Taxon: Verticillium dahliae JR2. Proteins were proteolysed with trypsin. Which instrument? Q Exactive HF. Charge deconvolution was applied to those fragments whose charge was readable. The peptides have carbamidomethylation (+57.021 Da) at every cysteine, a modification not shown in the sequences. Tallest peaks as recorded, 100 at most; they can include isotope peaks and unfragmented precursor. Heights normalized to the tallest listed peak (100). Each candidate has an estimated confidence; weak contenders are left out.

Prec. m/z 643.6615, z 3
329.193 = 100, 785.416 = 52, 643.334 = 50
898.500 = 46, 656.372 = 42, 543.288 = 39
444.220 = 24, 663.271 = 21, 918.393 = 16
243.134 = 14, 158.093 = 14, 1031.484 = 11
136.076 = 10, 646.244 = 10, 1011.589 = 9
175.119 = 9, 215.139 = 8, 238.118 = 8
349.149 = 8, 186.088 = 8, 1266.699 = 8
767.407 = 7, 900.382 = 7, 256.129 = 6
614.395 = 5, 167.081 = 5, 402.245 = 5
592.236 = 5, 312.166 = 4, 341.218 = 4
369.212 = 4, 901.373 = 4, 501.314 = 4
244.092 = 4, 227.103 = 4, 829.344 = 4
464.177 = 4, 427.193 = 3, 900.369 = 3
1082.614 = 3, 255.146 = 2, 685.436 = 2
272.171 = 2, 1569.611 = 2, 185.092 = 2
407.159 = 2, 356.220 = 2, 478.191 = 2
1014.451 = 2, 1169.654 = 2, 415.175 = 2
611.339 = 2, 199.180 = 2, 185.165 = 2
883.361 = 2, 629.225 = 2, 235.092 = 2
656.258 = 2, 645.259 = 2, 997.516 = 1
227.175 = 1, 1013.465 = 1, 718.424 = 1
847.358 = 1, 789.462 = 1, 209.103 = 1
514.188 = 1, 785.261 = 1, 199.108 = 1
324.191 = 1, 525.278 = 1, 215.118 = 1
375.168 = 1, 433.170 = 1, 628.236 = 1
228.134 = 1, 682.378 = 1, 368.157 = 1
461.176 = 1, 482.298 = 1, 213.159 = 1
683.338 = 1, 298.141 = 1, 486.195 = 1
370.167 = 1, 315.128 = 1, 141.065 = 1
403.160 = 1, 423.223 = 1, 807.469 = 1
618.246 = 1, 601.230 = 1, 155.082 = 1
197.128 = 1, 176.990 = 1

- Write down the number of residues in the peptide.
  Its length is 18 residues.

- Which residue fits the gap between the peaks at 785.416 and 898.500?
  For a gap of 113.084, the match is leucine or isoleucine (L/I), with residue mass 113.084.

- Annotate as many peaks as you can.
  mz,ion
175.119,y1
272.171,y2
329.193,y3
444.220,y4
543.288,y5
656.372,y6
785.416,y7
898.500,y8
1011.589,y9
1082.614,y10
1169.654,y11
1266.699,y12
186.088,b2
349.149,b3
464.177,b4
592.236,b5
663.271,b6
847.358,b8
918.393,b9
1031.484,b10
255.146,y2-NH3
312.166,y3-NH3
427.193,y4-NH3
525.278,y5-H2O
767.407,y7-H2O
646.244,b6-NH3
829.344,b8-H2O
900.382,b9-H2O
901.373,b9-NH3
1013.465,b10-H2O
1014.451,b10-NH3
158.093,a2
155.082,internal GP
167.081,internal PS-H2O
185.092,internal PS
185.165,internal LV-CO
199.180,internal IL-CO
213.159,internal LV
215.139,internal LE-CO
227.175,internal IL
238.118,internal APS-H2O
243.134,internal LE
244.092,internal DQ
256.129,internal APS
315.128,internal DQA
356.220,internal ILE
369.212,internal PSAI
407.159,internal YDQ
478.191,internal AYDQ
482.298,internal PSAIL
611.339,internal PSAILE
136.076,imm. Y

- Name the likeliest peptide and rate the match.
  NAYDQAPSAILELVDGPR
Certainty: 99%
Could also be: none in contention